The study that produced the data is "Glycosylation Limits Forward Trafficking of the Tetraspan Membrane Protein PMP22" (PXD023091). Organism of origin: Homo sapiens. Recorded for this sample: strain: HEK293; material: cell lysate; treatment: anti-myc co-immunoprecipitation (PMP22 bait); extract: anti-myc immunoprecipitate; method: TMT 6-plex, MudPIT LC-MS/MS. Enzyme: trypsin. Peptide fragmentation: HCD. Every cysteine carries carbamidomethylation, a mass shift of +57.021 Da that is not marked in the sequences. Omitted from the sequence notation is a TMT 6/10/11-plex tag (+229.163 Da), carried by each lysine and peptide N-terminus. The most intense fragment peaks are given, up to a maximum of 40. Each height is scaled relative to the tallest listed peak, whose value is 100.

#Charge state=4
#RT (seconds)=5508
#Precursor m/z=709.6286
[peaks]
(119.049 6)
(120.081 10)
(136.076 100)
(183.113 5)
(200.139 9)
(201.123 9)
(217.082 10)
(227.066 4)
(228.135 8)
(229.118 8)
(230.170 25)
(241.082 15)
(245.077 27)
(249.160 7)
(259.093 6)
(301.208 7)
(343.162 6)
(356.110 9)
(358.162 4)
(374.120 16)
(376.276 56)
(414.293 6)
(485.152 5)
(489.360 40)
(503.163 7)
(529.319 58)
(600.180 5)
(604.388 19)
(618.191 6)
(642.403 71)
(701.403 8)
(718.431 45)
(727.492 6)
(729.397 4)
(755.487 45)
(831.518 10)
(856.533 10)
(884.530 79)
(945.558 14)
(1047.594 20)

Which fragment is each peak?
ion	m/z
immonium Y	136.076
internal-IN-CO	200.139
internal-LD-CO	201.123
internal-DE-CO	217.082
internal-DE-H2O	227.066
internal-IN	228.135
internal-LD	229.118
intact tag	230.170
internal-EE-H2O	241.082
internal-DE	245.077
internal-EE	259.093
b1+	301.208
internal-DIN	343.162
internal-DEE-H2O	356.110
internal-IDE	358.162
internal-DEE	374.120
y1+	376.276
b2+	414.293
y2+	489.360
internal-DEEE	503.163
b3+	529.319
y3+	604.388
b4+	642.403
y4-NH3+	701.403
y4+	718.431
a5+	727.492
b5+	755.487
y5+	831.518
a6+	856.533
b6+	884.530
y6+	945.558
b7+	1047.594

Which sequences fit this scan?
ALDLLEYIDEEEDININDLK
Estimated confidence: 0.99

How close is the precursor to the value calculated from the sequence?
Against the calculated m/z of 709.6283, the error is +0.4 ppm.